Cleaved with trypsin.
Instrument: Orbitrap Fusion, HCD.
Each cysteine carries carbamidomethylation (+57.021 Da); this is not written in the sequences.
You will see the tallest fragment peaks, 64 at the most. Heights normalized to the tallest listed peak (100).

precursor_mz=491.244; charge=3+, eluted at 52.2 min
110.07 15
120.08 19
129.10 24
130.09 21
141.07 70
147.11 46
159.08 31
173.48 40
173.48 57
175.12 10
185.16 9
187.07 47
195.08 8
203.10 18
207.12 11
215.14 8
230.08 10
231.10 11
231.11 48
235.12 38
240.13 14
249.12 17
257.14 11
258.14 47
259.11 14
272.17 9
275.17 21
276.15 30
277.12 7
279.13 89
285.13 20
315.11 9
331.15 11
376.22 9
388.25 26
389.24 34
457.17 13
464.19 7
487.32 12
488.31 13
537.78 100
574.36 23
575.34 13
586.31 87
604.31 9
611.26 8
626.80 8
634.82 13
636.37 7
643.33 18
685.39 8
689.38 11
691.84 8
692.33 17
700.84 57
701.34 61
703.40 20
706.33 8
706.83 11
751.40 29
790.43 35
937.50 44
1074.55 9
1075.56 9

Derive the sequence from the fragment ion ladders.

Precursor (3+) at m/z 491.244: neutral mass 1470.710 Da.

The y-ion series, read from the C-terminus, with a start of 19.018 (water plus a proton):
y1 147.11: +128.09 = K
y2 276.15: +129.04 = E
y3 389.24: +113.09 = L/I
y4 488.31: +99.07 = V
y5 575.34: +87.03 = S
y6 689.38: +114.04 = N
y7 790.43: +101.05 = T
y8 937.50: +147.07 = F
y9 1074.55: +137.05 = H
From the final y ion to the full peptide (MH+): 397.17 = an open gap

What the steps support is [397.17]HFTNSVLEK; they leave the rest open. L = Leu or Ile.

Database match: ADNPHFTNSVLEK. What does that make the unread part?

ADNP weighs 397.160, for the gap of 397.17.
Its calculated mass is 1470.710 Da, and the precursor gives 1470.710.

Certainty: 0.99
Peak annotations: 147.11 is y1, 276.15 is y2, 389.24 is y3, 488.31 is y4, 575.34 is y5, 689.38 is y6, 790.43 is y7, 937.50 is y8, 1074.55 is y9, 537.78 is y9(2+), 586.31 is y10(2+), 643.33 is y11(2+), 700.84 is y12(2+), 187.07 is b2, 129.10 is y1-H2O, 130.09 is y1-NH3, 258.14 is y2-H2O, 634.82 is y11-NH3(2+), 691.84 is y12-H2O(2+), 692.33 is y12-NH3(2+), 159.08 is a2, 207.12 is int(PH-CO), 230.08 is int(DN), 231.11 is int(FT-H2O), 235.12 is int(PH), 249.12 is int(FT), 257.14 is int(HF-CO), 285.13 is int(HF), 464.19 is int(DNPH), 110.07 is immonium H, 120.08 is immonium F, 701.34 is y12(2+) 13C, 1075.56 is y9 13C
Another precursor seems to contribute: EFESVIQK, 2+, precursor 490.26. Ions: 275.17 is y2, 277.12 is b2, 388.25 is y3, 487.32 is y4, 574.36 is y5, 703.40 is y6